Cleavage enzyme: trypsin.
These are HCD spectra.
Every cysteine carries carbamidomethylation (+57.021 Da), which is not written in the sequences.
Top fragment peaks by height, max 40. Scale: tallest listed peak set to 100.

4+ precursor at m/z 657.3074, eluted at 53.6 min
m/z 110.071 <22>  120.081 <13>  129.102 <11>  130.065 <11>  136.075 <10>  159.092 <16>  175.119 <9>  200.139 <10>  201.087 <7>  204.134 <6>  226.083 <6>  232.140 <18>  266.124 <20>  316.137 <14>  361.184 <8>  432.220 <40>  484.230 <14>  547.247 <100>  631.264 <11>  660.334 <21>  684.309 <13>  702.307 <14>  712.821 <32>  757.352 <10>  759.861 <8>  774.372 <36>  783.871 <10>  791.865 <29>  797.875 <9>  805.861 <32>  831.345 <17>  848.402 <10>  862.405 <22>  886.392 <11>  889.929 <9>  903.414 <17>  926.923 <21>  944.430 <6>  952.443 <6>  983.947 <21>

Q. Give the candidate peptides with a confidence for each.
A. HQAFM(ox)AELASHQGWLENIDAEGR (prob. 0.99)

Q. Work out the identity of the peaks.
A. 547.247 is y5; 432.220 is y4; 774.372 is y7; 712.821 is b13²⁺; 805.861 is b14²⁺; 110.071 is H immonium; 862.405 is b15²⁺; 983.947 is b17²⁺; 926.923 is b16²⁺; 660.334 is y6; 266.124 is b2; 232.140 is y2; 831.345 is b7; 903.414 is y8; 159.092 is W immonium; 702.307 is b6; 484.230 is b4; 316.137 is b5²⁺; 120.081 is F immonium; 684.309 is b12²⁺; 886.392 is y8-NH3; 631.264 is b5; 757.352 is y7-NH3; 175.119 is y1; 889.929 is y16-NH3²⁺; 361.184 is y3; 201.087 is int(AE); 944.430 is b8